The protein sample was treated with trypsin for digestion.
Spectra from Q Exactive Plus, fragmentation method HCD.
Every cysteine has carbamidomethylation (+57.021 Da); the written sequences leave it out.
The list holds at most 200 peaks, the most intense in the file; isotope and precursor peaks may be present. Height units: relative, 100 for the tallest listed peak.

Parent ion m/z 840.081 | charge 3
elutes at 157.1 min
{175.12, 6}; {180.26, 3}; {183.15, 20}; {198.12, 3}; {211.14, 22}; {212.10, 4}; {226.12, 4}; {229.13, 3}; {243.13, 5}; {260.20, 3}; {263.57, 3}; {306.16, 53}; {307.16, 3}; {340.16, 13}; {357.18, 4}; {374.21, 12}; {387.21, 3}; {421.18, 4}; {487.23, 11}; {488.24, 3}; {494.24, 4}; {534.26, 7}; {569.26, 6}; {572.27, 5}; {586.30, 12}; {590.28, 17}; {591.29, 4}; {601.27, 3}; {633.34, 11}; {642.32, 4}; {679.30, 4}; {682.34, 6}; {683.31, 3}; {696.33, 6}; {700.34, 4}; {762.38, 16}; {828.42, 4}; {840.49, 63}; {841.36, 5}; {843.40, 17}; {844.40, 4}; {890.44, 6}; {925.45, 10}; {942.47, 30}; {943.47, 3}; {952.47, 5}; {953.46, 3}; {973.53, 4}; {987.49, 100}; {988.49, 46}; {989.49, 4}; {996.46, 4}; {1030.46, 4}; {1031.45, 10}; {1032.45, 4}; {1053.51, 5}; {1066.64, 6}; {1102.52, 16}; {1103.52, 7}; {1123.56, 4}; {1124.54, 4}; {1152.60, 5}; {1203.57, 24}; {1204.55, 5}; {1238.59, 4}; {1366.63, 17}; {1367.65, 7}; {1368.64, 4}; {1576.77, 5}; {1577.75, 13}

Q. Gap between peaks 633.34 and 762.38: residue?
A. Measured gap 129.04 versus residue mass 129.04: a match to glutamate (E).

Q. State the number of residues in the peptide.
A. It has 21 residues.

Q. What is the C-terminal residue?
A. R = arginine.

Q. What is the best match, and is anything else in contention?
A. IENPNQFVPLYTDPQEVLDMR [0.99]

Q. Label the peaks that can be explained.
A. y1 at 175.12, internal PL-CO at 183.15, internal PQ-CO at 198.12, internal PL at 211.14, internal NP at 212.10, internal PQ at 226.12, b2 at 243.13, y2 at 306.16, y2 isotope at 307.16, internal PNQ at 340.16, b3 at 357.18, internal PLY at 374.21, y3 at 421.18, internal PNQF at 487.23, y4 at 534.26, internal PNQFV at 586.30, internal PLYTD at 590.28, internal PLYTD isotope at 591.29, y5 at 633.34, b6-NH3 at 679.30, internal PQEVLD at 682.34, b6 at 696.33, y6 at 762.38, b7 at 843.40, b7 isotope at 844.40, y7 at 890.44, b8-NH3 at 925.45, b8 at 942.47, b8 isotope at 943.47, y8 at 987.49, y8 isotope at 988.49, y9 at 1102.52, y9 isotope at 1103.52, b10 at 1152.60, y10 at 1203.57, y11 at 1366.63, y11 isotope at 1367.65, y11 2nd isotope at 1368.64, y13 at 1576.77